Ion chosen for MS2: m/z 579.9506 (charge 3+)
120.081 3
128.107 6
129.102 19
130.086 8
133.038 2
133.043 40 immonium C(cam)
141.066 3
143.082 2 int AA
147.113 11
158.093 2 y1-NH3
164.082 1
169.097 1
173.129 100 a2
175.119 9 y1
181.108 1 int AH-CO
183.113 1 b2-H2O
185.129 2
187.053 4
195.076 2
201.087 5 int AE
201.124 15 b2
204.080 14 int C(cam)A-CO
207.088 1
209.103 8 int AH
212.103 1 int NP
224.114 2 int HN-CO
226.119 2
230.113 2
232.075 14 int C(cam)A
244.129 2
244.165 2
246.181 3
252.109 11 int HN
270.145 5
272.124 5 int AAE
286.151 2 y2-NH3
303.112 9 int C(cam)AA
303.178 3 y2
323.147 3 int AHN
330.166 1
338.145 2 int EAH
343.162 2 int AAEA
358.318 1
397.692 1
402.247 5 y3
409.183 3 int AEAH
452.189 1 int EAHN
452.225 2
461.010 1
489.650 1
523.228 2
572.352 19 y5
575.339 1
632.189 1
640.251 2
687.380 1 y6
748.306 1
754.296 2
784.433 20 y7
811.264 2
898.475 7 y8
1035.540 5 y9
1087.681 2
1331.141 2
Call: SLC(cam)AAEAHNPDGLVQR
Confidence: near certain
Modifications: carbamidomethylation on C3
Calculated monoisotopic mass: 1736.8264 Da
Bonds covered: 9 of 15
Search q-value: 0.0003
From protein: Delta-aminolevulinic acid dehydratase (hemB, A0A289GFR6)
Residues: 94-109
Organism: Vibrio anguillarum
Measured neutral mass: 1736.830 Da
Stretches of unproven order: S1-L2, C3-A7, G12-L13

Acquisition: Organism: Vibrio anguillarum. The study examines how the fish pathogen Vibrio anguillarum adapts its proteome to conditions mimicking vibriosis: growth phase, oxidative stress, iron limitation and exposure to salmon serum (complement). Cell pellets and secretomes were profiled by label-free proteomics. The digesting enzyme was trypsin. Mass spectrometer: Q Exactive. Fragmentation method: HCD.